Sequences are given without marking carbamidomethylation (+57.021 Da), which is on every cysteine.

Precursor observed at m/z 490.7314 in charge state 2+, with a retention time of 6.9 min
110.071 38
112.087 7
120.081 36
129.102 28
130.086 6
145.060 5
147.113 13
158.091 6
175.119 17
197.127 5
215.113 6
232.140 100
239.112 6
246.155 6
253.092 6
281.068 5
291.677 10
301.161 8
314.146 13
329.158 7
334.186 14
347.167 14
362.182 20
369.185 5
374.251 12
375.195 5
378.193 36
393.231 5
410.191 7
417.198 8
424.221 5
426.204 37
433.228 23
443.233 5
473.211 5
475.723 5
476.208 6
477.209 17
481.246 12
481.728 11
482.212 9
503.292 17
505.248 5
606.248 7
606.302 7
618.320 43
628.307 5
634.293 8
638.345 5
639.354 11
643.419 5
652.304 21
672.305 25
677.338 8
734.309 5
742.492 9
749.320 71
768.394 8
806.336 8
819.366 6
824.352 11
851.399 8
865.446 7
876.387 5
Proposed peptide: SGFGREN(+0.98)GR
P(correct): 99%
Other candidates: none in contention
Theoretical neutral mass: 979.4472 Da | Error: +1.1 ppm | Share of listed intensity explained: 41% | Bonds covered: 5 of 8 | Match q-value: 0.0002 | From protein: 4-trimethylaminobutyraldehyde dehydrogenase (ALDH9A1, P49189) | Position in protein: 463-471 | Observed mass: 979.448 Da | Stretches of unproven order: S1-G2, F3-R5
Fragment assignments: 175.12 [y1+]; 232.14 [y2+]; 347.17 [y3+]; 476.21 [y4+]; 145.06 [b2+]; 505.25 [b5+]; 634.29 [b6+]; 749.32 [b7+]; 806.34 [b8+]; 158.09 [y1-NH3+]; 215.11 [y2-NH3+]; 329.16 [y3-H2O+]; 672.31 [y6-NH3+]; 819.37 [y7-NH3+]; 410.19 [y7-NH3++]; 876.39 [y8-NH3+]; 606.30 [a6+]; 481.73 [precursor-H2O++]; 482.21 [precursor-NH3++]; 112.09 [imm R-NH3]; 120.08 [imm F]

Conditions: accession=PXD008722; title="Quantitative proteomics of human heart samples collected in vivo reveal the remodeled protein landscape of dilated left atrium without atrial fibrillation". This sample is of Homo sapiens origin. For digestion, trypsin was used. The spectra come from Q Exactive, and fragmentation was by HCD.